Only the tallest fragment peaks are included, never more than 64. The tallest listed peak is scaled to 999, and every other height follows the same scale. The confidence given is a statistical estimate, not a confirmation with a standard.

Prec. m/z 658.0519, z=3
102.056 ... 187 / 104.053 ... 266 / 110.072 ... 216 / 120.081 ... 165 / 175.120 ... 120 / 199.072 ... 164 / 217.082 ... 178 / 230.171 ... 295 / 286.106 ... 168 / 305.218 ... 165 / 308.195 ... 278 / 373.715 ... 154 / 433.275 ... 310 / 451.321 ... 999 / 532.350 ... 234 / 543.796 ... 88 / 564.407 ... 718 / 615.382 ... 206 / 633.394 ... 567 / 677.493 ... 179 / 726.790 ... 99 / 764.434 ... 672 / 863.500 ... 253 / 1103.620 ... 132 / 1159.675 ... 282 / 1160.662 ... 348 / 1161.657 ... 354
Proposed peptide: [TMTpro]-QVTMVSESEILK[TMTpro]
Confidence: 0.99
Alternative assignments: none
Mods: a TMTpro tag on the N-terminus and a TMTpro tag on K12
Formula: C74[13C]14H152N16[15N]4O27S
Monoisotopic mass: 1971.1208 Da
Intensity explained: 65%
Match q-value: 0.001
Protein match: Constitutive coactivator of peroxisome proliferator-activated receptor gamma (Fam120b, Q6RI63)
Organism: Mus musculus
Residues whose order the peaks leave open: S6-E9
Marked peaks: y1 +K[TMTpro] (451.321), y2 +L (564.407), y3 +I (677.493), b1 +[TMTpro]-Q (433.275), b2 +V (532.350), b3 +T (633.394), b4 +M (764.434), b5 +V (863.500), b3-H2O (615.382), int SE-H2O (199.072), int SE (217.082), E immonium (102.056), M immonium (104.053), intact tag (305.218)

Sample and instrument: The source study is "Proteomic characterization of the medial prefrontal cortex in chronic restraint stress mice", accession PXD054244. Sampled organism(s): Mus musculus. Sample details: material: medial prefrontal cortex. Protein digestion was performed with trypsin. The peptides were measured on Orbitrap Fusion Lumos.